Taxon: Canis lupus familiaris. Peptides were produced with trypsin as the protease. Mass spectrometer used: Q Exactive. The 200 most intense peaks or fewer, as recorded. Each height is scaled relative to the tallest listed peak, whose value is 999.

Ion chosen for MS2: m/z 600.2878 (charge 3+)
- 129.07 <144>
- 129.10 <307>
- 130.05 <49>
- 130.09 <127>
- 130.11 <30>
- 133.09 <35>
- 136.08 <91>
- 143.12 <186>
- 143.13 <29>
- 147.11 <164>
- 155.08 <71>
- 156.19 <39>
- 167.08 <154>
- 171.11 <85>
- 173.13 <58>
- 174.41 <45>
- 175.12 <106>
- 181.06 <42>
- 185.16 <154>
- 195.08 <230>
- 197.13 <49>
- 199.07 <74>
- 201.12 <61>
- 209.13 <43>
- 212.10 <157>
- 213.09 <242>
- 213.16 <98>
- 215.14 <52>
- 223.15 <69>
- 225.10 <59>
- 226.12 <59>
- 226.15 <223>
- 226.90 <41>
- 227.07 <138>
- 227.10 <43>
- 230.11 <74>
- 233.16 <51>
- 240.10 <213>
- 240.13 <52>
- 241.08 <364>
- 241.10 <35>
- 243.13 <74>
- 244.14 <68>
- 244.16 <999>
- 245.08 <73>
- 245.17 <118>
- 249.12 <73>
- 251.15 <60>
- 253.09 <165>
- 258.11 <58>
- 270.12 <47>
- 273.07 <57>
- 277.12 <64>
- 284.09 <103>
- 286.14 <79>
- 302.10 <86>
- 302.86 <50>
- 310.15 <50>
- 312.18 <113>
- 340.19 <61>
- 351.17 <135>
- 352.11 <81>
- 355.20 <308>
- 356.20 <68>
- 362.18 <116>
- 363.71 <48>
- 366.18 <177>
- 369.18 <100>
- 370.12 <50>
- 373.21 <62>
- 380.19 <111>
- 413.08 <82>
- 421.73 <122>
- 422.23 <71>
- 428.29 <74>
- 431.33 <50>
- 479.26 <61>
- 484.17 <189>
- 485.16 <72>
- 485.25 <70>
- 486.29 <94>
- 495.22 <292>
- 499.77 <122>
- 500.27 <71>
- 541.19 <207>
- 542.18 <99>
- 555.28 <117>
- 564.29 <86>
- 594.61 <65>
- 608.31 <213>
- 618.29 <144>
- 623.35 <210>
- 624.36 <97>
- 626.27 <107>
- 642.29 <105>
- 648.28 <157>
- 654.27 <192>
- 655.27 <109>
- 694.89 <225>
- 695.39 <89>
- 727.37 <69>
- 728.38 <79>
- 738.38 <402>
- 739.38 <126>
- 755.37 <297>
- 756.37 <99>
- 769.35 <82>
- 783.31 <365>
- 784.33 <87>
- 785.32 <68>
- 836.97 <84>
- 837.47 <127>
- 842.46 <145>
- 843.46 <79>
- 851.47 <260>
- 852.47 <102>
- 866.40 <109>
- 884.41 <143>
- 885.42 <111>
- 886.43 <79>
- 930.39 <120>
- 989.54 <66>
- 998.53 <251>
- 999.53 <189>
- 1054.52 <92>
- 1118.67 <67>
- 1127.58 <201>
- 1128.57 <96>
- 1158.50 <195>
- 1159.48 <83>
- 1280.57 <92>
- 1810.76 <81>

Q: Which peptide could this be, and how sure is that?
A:
1. QEEDGLEFLDHLEPK - very strong, 99%

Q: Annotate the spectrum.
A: y2 244.16 | y6 738.38 | b7-H2O 783.31 | b2-NH3 241.08 | y3-H2O 355.20 | y1-H2O 129.10 | internal DHLE 495.22 | y7 851.47 | y8 998.53 | y2-H2O 226.15 | b2-H2O 240.10 | y5 623.35 | b5-H2O 541.19 | y9 1127.58 | b10-H2O 1158.50 | b6-H2O 654.27 | b4-H2O 484.17 | y8 iso1 999.53 | internal GL-CO 143.12 | internal LDH 366.18 | internal DH 253.09 | y1 147.11 | b11-H2O++ 648.28 | internal ED-H2O 227.07 | y1-NH3 130.09 | y6 iso1 739.38 | y8++ 499.77 | b8-H2O 930.39 | y2 iso1 245.17 | y9-H2O++ 555.28 | internal HLE-H2O 362.18 | y5++ 312.18 | internal HLE 380.19 | internal EDG-H2O 284.09 | y7 iso1 852.47 | b5-NH3 542.18 | y5 iso1 624.36 | y4 486.29 | internal EDG 302.10 | y9++ 564.29 | internal GL 171.11 | b10-NH3 1159.48 | b13-H2O++ 769.35 | internal DGL 286.14 | a2 230.11 | internal LE 243.13 | internal EF-CO 249.12 | internal ED 245.08 | y8++ iso1 500.27 | internal HL-CO 223.15 | y3-H2O iso1 356.20 | prec-NH3+++ 594.61 | internal EF 277.12 | y3 373.21 | internal LEP 340.19 | internal LDHL 479.26 | internal HL 251.15 | internal DH-CO 225.10 | b2 258.11 | internal LE-CO 215.14 | b3-NH3 370.12 | internal EP 227.10 | b2-H2O iso1 241.10 | y1-H2O iso1 130.11